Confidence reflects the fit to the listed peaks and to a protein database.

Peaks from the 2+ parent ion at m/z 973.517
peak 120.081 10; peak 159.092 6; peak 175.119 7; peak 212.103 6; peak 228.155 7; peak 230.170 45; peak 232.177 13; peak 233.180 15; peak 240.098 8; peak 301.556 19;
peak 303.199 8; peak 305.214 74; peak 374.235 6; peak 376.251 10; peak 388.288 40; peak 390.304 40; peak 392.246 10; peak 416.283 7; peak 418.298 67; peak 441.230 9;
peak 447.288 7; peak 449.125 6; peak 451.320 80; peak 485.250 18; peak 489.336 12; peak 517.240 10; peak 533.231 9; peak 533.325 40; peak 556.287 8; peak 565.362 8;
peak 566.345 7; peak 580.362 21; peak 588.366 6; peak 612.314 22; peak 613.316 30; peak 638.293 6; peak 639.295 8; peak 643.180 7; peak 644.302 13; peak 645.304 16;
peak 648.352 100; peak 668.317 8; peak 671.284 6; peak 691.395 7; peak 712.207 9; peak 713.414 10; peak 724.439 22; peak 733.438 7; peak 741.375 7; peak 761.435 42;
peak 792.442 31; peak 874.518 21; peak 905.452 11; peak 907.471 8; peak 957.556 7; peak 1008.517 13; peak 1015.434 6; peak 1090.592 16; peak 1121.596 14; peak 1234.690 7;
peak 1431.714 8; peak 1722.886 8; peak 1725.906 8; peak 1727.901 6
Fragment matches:
451.320  y1
580.362  y2
418.298  b1
533.325  b2
648.352  b3
761.435  b4
874.518  b5
1090.592  b7
691.395  y3-H2O
792.442  y4-CH4SO
907.471  y5-CH4SO
1008.517  y6-CH4SO
1121.596  y7-CH4SO
1234.690  y8-CH4SO
957.556  b6-H2O
1431.714  b10-CH4SO
390.304  a1
733.438  a4
305.214  intact tag
Top hit: [+304.2071]-LDDILTDM[+15.9949]EEK[+304.2071]
Match confidence: near certain
Elemental formula: C71[13C]14H142N14[15N]4O30S
Calculated monoisotopic mass: 1945.0211 Da
Matched intensity: 54%
Bonds covered: 8 of 10
Residues whose order the peaks leave open: T6-D7, M8-E9

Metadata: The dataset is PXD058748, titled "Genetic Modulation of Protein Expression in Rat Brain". Derived from Rattus norvegicus. Sample details: material: whole brain. The peptides result from digestion with trypsin. Fragmentation by HCD; spectra measured on Orbitrap Fusion.